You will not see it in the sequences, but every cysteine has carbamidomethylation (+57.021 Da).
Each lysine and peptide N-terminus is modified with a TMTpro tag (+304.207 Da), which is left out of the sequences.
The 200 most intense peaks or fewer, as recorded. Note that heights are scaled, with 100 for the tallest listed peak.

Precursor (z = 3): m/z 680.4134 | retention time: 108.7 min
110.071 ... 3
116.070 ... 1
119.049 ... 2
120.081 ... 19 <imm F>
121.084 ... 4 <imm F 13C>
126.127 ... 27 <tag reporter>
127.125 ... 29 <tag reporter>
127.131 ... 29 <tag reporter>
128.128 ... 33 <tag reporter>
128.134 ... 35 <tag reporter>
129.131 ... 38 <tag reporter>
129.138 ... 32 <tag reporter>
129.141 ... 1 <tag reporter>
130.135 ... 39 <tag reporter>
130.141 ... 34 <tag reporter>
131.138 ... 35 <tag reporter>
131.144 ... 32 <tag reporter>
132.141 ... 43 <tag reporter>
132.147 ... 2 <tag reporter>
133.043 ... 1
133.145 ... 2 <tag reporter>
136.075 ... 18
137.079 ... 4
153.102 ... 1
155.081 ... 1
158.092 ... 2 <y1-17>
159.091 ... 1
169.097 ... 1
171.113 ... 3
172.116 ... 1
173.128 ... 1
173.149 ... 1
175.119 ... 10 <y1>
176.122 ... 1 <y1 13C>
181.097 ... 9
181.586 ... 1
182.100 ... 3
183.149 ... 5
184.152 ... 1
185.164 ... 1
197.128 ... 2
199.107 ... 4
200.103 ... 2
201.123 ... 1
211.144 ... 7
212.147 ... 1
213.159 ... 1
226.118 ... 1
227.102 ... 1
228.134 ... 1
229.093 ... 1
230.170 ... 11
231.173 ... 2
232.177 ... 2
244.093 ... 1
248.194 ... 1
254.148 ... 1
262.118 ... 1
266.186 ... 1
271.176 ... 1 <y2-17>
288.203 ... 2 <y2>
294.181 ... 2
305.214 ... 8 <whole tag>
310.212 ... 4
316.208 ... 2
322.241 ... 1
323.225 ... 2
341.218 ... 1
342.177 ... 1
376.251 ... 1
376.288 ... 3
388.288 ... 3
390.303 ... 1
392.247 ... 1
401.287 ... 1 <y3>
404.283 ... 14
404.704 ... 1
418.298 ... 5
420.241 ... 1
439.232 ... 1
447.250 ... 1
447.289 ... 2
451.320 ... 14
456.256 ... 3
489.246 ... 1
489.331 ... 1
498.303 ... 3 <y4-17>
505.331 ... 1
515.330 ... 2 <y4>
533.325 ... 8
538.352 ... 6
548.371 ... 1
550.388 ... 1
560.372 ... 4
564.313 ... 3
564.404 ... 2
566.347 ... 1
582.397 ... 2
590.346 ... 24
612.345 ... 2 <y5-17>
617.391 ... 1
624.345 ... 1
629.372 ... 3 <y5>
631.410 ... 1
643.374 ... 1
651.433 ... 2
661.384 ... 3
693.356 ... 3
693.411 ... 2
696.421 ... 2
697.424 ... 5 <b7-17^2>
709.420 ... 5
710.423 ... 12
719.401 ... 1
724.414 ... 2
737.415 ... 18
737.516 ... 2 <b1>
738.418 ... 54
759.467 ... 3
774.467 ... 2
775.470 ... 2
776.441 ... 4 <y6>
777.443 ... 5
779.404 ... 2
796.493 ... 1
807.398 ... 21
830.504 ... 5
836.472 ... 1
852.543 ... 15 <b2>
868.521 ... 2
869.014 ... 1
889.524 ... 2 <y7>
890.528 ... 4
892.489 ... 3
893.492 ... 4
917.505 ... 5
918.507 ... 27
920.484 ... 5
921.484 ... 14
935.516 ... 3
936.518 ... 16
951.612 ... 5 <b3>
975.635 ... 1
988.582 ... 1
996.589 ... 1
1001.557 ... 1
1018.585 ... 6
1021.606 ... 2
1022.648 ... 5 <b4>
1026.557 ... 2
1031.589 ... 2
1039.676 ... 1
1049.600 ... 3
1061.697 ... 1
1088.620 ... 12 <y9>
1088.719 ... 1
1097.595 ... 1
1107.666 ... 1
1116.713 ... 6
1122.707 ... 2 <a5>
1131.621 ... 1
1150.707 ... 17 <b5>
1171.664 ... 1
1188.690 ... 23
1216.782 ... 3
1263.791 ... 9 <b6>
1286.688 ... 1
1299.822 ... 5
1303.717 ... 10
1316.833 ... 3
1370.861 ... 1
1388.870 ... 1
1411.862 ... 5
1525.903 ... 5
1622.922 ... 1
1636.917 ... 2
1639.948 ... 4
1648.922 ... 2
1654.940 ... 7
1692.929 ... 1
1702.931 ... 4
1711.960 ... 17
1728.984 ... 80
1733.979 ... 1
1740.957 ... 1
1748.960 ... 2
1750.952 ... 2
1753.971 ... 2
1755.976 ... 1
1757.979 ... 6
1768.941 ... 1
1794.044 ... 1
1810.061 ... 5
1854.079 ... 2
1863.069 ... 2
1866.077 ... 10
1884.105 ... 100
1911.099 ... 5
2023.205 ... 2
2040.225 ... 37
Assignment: KDVAQIFNNILR (probable)
Calculated mass: 2038.2184 Da
Error: -0.0 ppm
Bond coverage: 11 of 11
Protein's organism: Mus musculus
Residues whose order the peaks leave open: none

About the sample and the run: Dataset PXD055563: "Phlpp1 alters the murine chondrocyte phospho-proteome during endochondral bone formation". Sampled organism(s): Mus musculus. The sample: material: chondrocytes; extract: total protein (unenriched); fraction: 01. The sample was digested using trypsin. Acquisition instrument: Orbitrap Fusion Lumos.